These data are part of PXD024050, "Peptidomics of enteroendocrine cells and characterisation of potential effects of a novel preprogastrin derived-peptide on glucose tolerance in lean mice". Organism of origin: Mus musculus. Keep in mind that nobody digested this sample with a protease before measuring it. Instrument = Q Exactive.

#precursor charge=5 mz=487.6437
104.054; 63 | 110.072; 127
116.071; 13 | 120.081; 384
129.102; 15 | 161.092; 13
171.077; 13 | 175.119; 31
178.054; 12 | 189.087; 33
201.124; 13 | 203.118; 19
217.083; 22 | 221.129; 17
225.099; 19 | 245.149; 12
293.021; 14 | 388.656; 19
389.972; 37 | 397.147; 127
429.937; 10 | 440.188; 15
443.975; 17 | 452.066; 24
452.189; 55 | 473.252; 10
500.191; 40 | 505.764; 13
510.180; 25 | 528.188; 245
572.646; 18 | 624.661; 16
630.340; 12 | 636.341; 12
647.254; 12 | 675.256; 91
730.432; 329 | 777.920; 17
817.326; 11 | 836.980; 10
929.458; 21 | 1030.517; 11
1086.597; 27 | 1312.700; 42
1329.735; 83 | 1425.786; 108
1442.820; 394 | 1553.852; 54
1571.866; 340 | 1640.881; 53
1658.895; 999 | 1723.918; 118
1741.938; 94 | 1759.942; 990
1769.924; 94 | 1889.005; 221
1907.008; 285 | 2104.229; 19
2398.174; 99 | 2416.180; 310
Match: HSDGMFTSELSRLQDSARLQR
Assignment confidence: confident
Calculated mass: 2433.1819 Da | Error: +0.1 ppm | Matched intensity: 84% | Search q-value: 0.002 | Protein: Secretin (Sct, Q08535) | Residues: 32-52 | Organism: Mus musculus | Measured neutral mass: 2433.182 Da | Residues whose order the peaks leave open: H1-S2, D3-G4, S11-R12, L13-D15, S16-Q20
Peak assignments:
ion	m/z
immonium M	104.054
immonium H	110.072
immonium F	120.081
internal-TS-CO	161.092
internal-TS-H2O	171.077
y1	175.119
internal-TS	189.087
internal-LS	201.124
internal-SE	217.083
b2	225.099
b7++	388.656
b4	397.147
a5	500.191
b5-H2O	510.180
b5	528.188
y16+++	636.341
b6	675.256
y6	730.432
y13-NH3++	777.920
y9	1086.597
y11-NH3	1312.700
y11	1329.735
y12-NH3	1425.786
y12	1442.820
y13-H2O	1553.852
y13	1571.866
y14-H2O	1640.881
y14	1658.895
y15-H2O	1741.938
y15	1759.942
y16-H2O	1889.005
y16	1907.008